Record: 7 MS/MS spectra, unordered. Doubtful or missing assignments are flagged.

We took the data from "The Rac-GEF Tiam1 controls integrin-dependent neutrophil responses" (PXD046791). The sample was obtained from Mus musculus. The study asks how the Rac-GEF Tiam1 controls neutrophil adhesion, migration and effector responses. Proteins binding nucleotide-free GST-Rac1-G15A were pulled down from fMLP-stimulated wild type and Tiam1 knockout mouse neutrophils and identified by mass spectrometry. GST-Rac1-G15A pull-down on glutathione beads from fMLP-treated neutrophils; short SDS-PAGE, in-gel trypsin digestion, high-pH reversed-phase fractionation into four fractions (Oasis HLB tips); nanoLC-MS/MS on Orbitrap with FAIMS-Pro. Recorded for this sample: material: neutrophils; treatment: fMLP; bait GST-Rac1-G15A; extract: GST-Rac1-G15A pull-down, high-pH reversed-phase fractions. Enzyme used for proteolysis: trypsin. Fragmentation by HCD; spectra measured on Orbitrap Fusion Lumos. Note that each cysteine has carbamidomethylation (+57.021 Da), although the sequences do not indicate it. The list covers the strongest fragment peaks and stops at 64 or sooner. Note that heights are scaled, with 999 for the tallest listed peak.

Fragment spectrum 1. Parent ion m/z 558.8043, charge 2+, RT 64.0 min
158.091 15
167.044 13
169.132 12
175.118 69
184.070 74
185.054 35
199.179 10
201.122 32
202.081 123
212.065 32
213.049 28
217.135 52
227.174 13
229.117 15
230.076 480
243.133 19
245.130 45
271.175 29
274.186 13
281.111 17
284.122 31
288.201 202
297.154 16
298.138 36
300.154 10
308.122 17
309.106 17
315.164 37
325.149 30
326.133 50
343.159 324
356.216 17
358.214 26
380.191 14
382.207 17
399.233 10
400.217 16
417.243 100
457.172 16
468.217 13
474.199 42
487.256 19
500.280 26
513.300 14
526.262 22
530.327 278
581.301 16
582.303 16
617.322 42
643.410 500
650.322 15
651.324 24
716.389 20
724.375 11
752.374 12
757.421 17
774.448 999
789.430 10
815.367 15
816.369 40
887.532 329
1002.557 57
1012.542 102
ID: NDIMLLQ[+0.9840]LR [99%]
Source protein: Cathepsin G (Ctsg, P28293); Species: Mus musculus; Observed mass: 1115.594 Da
Fragment matches:
- 158.091: y1-NH3
- 175.118: y1
- 199.179: int(LL-CO)
- 201.122: int(DI-CO)
- 202.081: a2
- 212.065: b2-H2O
- 213.049: b2-NH3
- 217.135: int(IM-CO)
- 227.174: int(LL)
- 229.117: int(DI)
- 230.076: b2
- 243.133: int(LQ[+0.9840])
- 245.130: int(IM)
- 271.175: y2-NH3
- 288.201: y2
- 315.164: a3
- 325.149: b3-H2O
- 326.133: b3-NH3
- 343.159: b3
- 356.216: int(LLQ[+0.9840])
- 358.214: int(IML)
- 399.233: y3-H2O
- 400.217: y3-NH3
- 417.243: y3
- 457.172: b4-NH3
- 474.199: b4
- 487.256: int(MLLQ[+0.9840])
- 513.300: y4-NH3
- 530.327: y4
- 643.410: y5
- 757.421: y6-NH3
- 774.448: y6
- 887.532: y7
- 1002.557: y8

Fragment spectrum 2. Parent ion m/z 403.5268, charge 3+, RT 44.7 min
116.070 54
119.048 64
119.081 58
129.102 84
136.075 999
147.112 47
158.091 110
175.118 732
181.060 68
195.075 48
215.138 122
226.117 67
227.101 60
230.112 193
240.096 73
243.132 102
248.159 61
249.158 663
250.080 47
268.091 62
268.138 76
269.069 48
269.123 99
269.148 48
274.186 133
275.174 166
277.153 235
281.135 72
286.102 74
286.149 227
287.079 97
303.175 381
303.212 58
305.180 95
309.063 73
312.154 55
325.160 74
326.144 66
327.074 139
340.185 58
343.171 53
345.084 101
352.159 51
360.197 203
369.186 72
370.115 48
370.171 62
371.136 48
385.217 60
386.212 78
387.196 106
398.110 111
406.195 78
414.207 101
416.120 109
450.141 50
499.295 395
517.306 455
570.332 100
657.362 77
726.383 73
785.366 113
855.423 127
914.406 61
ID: GGPGGPGGPGGPMGR with an M+1 precursor [30%]
Observed mass: 1207.559 Da (M+1 peak)
Fragment matches:
- 158.091: y1-NH3
- 175.118: y1
- 269.123: b4
- 326.144: b5
- 785.366: y9

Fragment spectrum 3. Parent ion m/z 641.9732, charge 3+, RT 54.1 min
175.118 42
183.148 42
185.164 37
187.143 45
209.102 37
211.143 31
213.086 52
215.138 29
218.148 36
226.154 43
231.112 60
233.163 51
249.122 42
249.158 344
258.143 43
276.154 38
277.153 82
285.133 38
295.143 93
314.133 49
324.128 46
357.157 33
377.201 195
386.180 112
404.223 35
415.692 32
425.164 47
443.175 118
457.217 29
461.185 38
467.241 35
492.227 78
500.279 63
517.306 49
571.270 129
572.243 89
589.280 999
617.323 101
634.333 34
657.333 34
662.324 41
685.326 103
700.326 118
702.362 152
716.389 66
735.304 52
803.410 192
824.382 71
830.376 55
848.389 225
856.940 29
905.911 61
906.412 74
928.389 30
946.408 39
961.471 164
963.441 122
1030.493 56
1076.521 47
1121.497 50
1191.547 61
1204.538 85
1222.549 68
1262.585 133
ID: unassigned
Observed mass: 1922.898 Da

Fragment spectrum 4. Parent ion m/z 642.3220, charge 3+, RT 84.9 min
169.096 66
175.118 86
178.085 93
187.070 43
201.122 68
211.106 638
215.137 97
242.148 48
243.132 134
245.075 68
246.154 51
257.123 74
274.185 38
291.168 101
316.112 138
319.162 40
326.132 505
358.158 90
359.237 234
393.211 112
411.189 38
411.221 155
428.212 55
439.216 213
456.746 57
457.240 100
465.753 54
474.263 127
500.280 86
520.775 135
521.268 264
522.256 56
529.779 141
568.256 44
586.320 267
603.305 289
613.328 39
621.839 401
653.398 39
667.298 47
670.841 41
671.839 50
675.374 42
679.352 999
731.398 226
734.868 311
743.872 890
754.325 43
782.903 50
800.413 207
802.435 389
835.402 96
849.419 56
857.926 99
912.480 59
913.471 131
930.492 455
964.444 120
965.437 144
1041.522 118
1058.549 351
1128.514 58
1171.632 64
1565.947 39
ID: LN[-17.0265]DLEDALQQAKEDLAR [75%]
Observed mass: 1923.944 Da
Fragment matches:
- 175.118: y1
- 187.070: int(DA)
- 211.106: b2
- 215.137: int(LE-CO)
- 242.148: int(LQ)
- 243.132: int(LE)
- 245.075: int(ED)
- 246.154: y2
- 257.123: int(QQ)
- 316.112: int(EDA)
- 326.132: b3
- 358.158: int(DLE)
- 359.237: y3
- 393.211: y7-NH3^2
- 411.221: a4
- 428.212: int(DALQ)
- 439.216: b4
- 456.746: y8-H2O^2
- 457.240: y4-NH3
- 465.753: y8^2
- 474.263: y4
- 520.775: y9-H2O^2
- 521.268: y9-NH3^2
- 529.779: y9^2
- 568.256: b5
- 586.320: y10^2
- 603.305: y5
- 613.328: y11-NH3^2
- 621.839: y11^2
- 670.841: y12-NH3^2
- 679.352: y12^2
- 731.398: y6
- 734.868: y13-H2O^2
- 743.872: y13^2
- 754.325: b7
- 800.413: y14^2
- 802.435: y7
- 849.419: y15-NH3^2
- 857.926: y15^2
- 912.480: y8-H2O
- 913.471: y8-NH3
- 930.492: y8
- 1041.522: y9-NH3
- 1058.549: y9
- 1171.632: y10

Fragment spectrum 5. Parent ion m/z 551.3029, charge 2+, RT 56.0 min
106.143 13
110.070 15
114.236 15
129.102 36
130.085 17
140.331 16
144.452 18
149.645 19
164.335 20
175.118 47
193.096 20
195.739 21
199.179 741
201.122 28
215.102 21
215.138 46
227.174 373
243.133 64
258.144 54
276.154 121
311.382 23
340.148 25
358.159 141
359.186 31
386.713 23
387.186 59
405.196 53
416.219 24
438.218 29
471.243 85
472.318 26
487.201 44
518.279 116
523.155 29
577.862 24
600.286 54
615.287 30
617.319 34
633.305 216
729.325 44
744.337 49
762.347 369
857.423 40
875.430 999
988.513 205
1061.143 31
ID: LLLEDLEEK [75%]
Observed mass: 1100.591 Da
Fragment matches:
- 129.102: y1-H2O
- 130.085: y1-NH3
- 199.179: a2
- 215.138: int(LE-CO)
- 227.174: b2
- 243.133: int(LE)
- 258.144: y2-H2O
- 276.154: y2
- 340.148: int(LED-H2O)
- 358.159: int(LED)
- 387.186: y3-H2O
- 405.196: y3
- 438.218: y7^2
- 471.243: int(LLED)
- 487.201: int(EDLE)
- 518.279: y4
- 633.305: y5
- 744.337: y6-H2O
- 762.347: y6
- 857.423: y7-H2O
- 875.430: y7
- 988.513: y8

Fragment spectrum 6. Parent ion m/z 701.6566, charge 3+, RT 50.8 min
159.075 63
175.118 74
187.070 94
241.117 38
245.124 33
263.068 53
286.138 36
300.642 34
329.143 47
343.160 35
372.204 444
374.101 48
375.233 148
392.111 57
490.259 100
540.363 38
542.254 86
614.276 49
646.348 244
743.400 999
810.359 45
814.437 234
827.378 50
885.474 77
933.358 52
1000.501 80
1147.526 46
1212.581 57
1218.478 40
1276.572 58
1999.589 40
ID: GQ[+0.9840]VGGDVNVEM[+15.9949]DAAPGVDLSR [98%]
Observed mass: 2101.948 Da
Fragment matches:
- 159.075: a2
- 175.118: y1
- 187.070: b2
- 245.124: y2-NH3
- 263.068: int(M[+15.9949]D)
- 286.138: b3
- 329.143: int(DVN)
- 343.160: b4
- 372.204: y7^2
- 374.101: int(EM[+15.9949]D-H2O)
- 375.233: y3
- 392.111: int(EM[+15.9949]D)
- 490.259: y4
- 614.276: b7
- 646.348: y6
- 743.400: y7
- 810.359: b9-NH3
- 814.437: y8
- 827.378: b9
- 885.474: y9
- 1000.501: y10
- 1147.526: y11
- 1212.581: y12-CH4SO
- 1218.478: b12
- 1276.572: y12

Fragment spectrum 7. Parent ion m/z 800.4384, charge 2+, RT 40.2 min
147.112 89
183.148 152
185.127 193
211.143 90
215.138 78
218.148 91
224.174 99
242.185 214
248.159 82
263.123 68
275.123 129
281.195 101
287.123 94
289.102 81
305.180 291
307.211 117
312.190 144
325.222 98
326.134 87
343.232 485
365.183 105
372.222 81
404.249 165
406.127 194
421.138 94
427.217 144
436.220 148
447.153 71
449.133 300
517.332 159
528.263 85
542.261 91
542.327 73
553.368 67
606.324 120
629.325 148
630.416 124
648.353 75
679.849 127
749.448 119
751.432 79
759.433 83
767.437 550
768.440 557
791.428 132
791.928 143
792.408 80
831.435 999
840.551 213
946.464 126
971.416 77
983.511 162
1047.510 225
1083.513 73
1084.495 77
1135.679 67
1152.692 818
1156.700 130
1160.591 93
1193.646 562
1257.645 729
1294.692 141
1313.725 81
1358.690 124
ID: KLTPITDPQGLAM[+15.9949]AK [75%]
Observed mass: 1598.862 Da
Fragment matches:
- 147.112: y1
- 218.148: y2
- 224.174: b2-H2O
- 242.185: b2
- 312.190: int(LTP)
- 325.222: b3-H2O
- 343.232: b3
- 365.183: y3
- 372.222: y4-CH4SO
- 427.217: int(PITD)
- 436.220: y4
- 542.327: y6-CH4SO
- 553.368: b5
- 606.324: y6
- 629.325: y12^2
- 679.849: y13^2
- 751.432: b7-H2O
- 767.437: y8-CH4SO
- 768.440: p-CH4SO^2
- 791.428: p-H2O^2
- 791.928: p-NH3^2
- 831.435: y8
- 946.464: y9
- 983.511: y10-CH4SO
- 1047.510: y10
- 1160.591: y11
- 1193.646: y12-CH4SO
- 1257.645: y12
- 1294.692: y13-CH4SO
- 1358.690: y13